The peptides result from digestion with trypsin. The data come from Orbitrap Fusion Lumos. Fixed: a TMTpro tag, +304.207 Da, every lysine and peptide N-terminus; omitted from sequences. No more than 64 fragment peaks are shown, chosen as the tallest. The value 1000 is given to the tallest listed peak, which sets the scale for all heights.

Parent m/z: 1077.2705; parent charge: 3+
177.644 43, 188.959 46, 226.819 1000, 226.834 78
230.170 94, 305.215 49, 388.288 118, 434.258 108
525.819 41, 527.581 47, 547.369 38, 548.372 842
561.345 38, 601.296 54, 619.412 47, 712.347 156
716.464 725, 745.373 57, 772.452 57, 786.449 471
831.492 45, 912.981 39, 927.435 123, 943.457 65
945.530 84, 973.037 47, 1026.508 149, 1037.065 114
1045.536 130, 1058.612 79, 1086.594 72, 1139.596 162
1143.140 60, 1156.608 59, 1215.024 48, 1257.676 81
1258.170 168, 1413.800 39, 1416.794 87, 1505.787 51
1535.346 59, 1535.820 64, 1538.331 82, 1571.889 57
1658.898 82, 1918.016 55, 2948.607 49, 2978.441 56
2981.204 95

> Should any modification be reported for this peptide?
Negative.

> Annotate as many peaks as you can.
548.372 [y2] | 716.464 [y4] | 786.449 [b8^2+] | 1258.170 [b16^2+ iso1] | 1139.596 [b7] | 712.347 [b3] | 1026.508 [b6] | 927.435 [b5] | 1037.065 [b12^2+] | 434.258 [b1] | 945.530 [y6] | 1658.898 [y12] | 1257.676 [b16^2+] | 1058.612 [y7] | 1086.594 [b13^2+] | 1143.140 [b14^2+] | 1571.889 [b8] | 601.296 [internal PFQEV] | 305.215 [intact tag] | 619.412 [y3] | 831.492 [y5]

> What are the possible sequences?
#1 EYDTNVLKPFQEVLNDPAPK, probability 0.99

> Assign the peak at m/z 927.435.
m/z 927.435 represents b5, namely the first 5 residues (EYDTN), charge 1+.